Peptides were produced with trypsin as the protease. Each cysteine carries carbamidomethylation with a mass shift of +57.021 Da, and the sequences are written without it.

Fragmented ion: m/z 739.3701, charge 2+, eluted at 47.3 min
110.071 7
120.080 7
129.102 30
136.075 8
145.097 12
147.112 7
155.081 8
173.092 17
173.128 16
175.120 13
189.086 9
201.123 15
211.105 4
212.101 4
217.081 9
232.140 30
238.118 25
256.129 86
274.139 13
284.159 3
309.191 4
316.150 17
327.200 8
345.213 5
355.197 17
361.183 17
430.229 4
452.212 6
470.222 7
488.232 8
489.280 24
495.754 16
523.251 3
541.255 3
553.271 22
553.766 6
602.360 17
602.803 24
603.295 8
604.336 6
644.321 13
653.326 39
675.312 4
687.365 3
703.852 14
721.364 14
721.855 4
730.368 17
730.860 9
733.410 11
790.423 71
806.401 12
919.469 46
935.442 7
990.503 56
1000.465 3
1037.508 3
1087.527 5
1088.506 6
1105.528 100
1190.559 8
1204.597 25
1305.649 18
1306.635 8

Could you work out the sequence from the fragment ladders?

Precursor m/z = 739.3701, charge = 2+, neutral mass = 1476.726 Da.

Beginning at water plus a proton (19.018), read the y ions from the C-terminus:
y1 175.120: +156.102 = R
y2 232.140: +57.020 = G
y3 361.183: +129.043 = E
y4 489.280: +128.097 = K
y5 602.360: +113.080 = L/I
y6 733.410: +131.050 = M
y7 790.423: +57.013 = G
y8 919.469: +129.046 = E
y9 990.503: +71.034 = A
y10 1105.528: +115.025 = D
y11 1204.597: +99.069 = V
y12 1305.649: +101.052 = T
From the final y ion to the full peptide (MH+): 172.08 = a gap consistent with A + T

Start at 1.007 (a proton) and follow the b series from the N-terminus:
b2 173.092: +172.085 = a gap consistent with A + T
b3 274.139: +101.047 = T
b5 488.232: +214.093 = a gap consistent with D + V

These singly charged ions give only part of the sequence: [gap 172.085]TVDAEGMLKEGR. L stands for leucine or isoleucine, which have the same mass.

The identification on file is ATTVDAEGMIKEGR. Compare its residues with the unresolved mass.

The gap of 172.085 is AT, calculated 172.085.
The peptide's calculated mass is 1476.724 Da.

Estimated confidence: 99%
Peak annotations: 1105.528: y10, 256.129: b3-H2O, 790.423: y7, 990.503: y9, 919.469: y8, 653.326: y12^2, 232.140: y2, 1204.597: y11, 489.280: y4, 602.803: y11^2, 553.271: y10^2, 1305.649: y12, 173.092: b2, 355.197: b4-H2O, 316.150: int(TVD), 730.368: p-H2O^2, 602.360: y5, 361.183: y3, 173.128: int(TV-CO), 495.754: y9^2, 201.123: int(TV), 703.852: y13^2, 644.321: y12-H2O^2, 274.139: b3, 175.120: y1, 145.097: a2, 733.410: y6, 730.860: p-NH3^2, 488.232: b5, 155.081: b2-H2O, 470.222: b5-H2O, 1088.506: y10-NH3, 1087.527: y10-H2O, 541.255: b6-H2O